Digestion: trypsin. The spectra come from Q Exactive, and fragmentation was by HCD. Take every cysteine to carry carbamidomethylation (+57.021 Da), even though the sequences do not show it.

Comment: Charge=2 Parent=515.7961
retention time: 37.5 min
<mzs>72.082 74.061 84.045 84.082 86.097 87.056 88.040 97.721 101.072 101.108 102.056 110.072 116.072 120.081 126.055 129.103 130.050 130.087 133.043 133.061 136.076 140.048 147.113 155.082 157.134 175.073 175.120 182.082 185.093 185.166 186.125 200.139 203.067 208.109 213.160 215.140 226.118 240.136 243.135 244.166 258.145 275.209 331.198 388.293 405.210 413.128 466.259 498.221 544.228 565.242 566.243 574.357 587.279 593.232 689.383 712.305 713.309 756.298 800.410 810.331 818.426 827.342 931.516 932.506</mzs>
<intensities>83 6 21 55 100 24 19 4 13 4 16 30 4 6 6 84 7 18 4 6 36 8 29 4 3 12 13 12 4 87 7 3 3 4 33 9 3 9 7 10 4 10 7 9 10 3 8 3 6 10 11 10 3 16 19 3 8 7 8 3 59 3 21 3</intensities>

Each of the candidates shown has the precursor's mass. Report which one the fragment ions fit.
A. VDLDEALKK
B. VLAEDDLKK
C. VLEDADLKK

C (VLEDADLKK). Counting the matched b and y ions gives 5 for A, 7 for B and 9 for C.

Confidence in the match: 0.99
Ions assigned:
* 86.097 = imm. L/I
* 185.166 = a2
* 129.103 = y1-H2O
* 72.082 = imm. V
* 818.426 = y7
* 84.082 = imm. K-NH3
* 213.160 = b2
* 147.113 = y1
* 931.516 = y8
* 84.045 = imm. E-H2O
* 689.383 = y6
* 88.040 = imm. D
* 130.087 = y1-NH3
* 102.056 = imm. E
* 574.357 = y5
* 275.209 = y2
* 388.293 = y3
* 215.140 = internal-LE-CO
* 800.410 = y7-H2O
* 466.259 = y8++
* 243.135 = internal-LE
* 101.108 = imm. K